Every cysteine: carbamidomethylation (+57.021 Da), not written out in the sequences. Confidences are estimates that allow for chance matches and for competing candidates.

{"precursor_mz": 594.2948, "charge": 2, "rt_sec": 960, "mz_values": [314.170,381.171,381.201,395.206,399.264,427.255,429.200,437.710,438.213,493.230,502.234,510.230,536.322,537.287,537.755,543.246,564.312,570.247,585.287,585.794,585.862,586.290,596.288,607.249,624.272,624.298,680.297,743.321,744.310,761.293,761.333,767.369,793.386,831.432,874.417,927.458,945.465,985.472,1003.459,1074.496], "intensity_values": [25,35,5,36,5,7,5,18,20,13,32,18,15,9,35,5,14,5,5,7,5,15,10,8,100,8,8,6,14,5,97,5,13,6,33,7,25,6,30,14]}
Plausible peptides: {"LAELHS(+27.99)NGYR": "good"}
Modified residues: formylation on S6 | Error: +1.7 ppm | Matched intensity: 80% | Cleavages seen: 6 of 9 | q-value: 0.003 | Measured neutral mass: 1186.575 Da | Residues the ladder does not order: S6-N7, G8-R10
Interpreted peaks:
  314.170 b3
  381.171 y6^2
  395.206 y3
  427.255 b4
  429.200 y7-17^2
  437.710 y7^2
  438.213 y7^2 13C
  493.230 y8-18^2
  502.234 y8^2
  536.322 a5
  537.755 y9^2
  564.312 b5
  585.287 prec-18^2
  585.794 prec-18^2 13C
  607.249 y5-17
  624.272 y5
  743.321 y6-18
  744.310 y6-17
  761.333 y6
  793.386 b7
  874.417 y7
  1003.459 y8
  1074.496 y9

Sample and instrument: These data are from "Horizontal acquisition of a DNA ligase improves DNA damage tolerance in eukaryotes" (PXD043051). Sample: Adineta vaga. Experimental condition: material: whole animal soluble protein extract. Peptides were generated by digestion with trypsin. The measurements were made on timsTOF Pro.